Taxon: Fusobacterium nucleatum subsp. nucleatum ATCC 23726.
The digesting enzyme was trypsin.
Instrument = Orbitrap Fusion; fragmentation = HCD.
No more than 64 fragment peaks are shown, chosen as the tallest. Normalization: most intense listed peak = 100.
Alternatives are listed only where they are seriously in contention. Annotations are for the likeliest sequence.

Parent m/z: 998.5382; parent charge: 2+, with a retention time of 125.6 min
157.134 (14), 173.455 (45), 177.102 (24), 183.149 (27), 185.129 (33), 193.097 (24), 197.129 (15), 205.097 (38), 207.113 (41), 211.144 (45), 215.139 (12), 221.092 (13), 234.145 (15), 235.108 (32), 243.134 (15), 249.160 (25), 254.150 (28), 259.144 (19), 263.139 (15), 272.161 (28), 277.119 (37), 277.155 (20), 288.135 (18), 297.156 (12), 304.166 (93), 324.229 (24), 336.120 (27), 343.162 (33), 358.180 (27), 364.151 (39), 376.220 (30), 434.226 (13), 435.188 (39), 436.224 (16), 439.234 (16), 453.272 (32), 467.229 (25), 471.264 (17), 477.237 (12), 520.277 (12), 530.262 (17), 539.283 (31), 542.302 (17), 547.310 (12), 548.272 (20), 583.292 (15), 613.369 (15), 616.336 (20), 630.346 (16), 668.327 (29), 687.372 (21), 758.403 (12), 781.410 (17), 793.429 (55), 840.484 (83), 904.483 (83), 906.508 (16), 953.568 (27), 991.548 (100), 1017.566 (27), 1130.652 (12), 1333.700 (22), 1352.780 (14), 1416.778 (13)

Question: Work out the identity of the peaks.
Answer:
ion	m/z
a2	177.102
b2	205.097
b3	304.166
y4	434.226
a4	439.234
b4	467.229
y5	547.310
y6-CH4SO	630.346
y8-CH4SO	840.484
y8	904.483
y9-CH4SO	953.568
y9	1017.566
y10	1130.652
y13-CH4SO	1352.780
y13	1416.778

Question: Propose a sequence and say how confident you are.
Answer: GFVYIANTIIPLM(ox)LATDK [90%]
Further peaks fit a co-eluting peptide: IASFEINDIPLIEYAASK [z=2] - b2 185.129, y2 234.145, b3 272.161, y4 376.220, y5 539.283, b5 548.272, y6 668.327, y7 781.410, y9 991.548, y12 1333.700